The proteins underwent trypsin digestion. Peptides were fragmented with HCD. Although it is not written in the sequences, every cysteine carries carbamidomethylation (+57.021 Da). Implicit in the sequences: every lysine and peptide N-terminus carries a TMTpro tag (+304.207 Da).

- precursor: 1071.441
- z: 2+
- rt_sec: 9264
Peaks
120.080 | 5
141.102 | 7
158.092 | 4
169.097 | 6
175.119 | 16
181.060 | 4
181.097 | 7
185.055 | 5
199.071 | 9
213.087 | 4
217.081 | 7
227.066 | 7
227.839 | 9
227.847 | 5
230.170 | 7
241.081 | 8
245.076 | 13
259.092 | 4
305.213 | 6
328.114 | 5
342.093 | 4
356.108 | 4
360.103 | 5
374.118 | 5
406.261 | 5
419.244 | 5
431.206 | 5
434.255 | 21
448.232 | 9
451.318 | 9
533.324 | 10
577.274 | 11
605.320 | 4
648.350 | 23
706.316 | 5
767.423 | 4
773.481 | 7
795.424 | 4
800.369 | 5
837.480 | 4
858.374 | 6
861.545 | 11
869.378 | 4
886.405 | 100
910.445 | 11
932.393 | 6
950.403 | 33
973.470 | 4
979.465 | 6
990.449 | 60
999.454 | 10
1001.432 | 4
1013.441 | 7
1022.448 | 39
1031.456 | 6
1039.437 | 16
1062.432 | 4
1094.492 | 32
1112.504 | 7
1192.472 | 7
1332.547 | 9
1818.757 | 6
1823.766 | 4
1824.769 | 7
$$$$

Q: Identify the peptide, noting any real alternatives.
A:
- EVDFDS(ph)DPM(ox)EECLR	0.99

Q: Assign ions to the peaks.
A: 120.080 [immonium F]; 158.092 [y1-NH3]; 175.119 [y1]; 305.213 [intact tag]; 406.261 [a1]; 431.206 [y3-NH3]; 434.255 [b1]; 448.232 [y3]; 533.324 [b2]; 577.274 [y4]; 648.350 [b3]; 706.316 [y5]; 767.423 [a4]; 795.424 [b4]; 886.405 [y7-CH4SO]; 910.445 [b5]; 932.393 [y7-H2O]; 950.403 [y7]; 979.465 [b6-H3PO4]; 1001.432 [y8-CH4SO]; 1022.448 [p-H3PO4++]; 1039.437 [p-CH4SO++]; 1062.432 [p-H2O++]; 1094.492 [b7-H3PO4]; 1192.472 [b7]